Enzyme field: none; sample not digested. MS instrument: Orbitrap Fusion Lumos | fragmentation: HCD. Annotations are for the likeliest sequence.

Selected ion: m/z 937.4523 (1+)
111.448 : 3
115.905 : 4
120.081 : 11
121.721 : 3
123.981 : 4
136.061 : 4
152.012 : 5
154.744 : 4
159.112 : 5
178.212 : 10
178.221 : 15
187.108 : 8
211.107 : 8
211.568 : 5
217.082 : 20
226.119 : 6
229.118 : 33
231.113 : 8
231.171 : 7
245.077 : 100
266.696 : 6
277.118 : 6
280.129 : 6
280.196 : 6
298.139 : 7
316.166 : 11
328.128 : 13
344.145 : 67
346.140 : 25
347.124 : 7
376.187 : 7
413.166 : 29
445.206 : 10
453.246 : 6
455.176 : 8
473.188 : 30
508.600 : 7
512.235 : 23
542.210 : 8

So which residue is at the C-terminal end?
L/I, that is, leucine or isoleucine.

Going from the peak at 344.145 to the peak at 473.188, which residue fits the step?
Subtraction gives 129.043, which matches the residue mass of glutamate (E) (129.043).

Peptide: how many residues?
A total of 8 residues.

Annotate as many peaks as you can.
231.171 -> y(2)+ +VI; 245.077 -> b(2)+ +DE; 344.145 -> b(3)+ +V; 473.188 -> b(4)+ +E; 455.176 -> b(4)-H2O+; 217.082 -> a(2)+; 159.112 -> int. SV-CO; 187.108 -> int. SV; 211.107 -> int. EV-H2O; 229.118 -> int. EV; 277.118 -> int. EF; 376.187 -> int. VEF; 120.081 -> imm F

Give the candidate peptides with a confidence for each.
DEVEFSVI, probability 95%

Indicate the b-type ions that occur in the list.
b2, b3 and b4.

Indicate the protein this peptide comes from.
Cold shock domain-containing protein E1 (CSDE1, O75534), residues 715 to 722.

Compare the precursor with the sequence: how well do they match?
The mass error is +1.1 ppm, as the calculated m/z is 937.4513.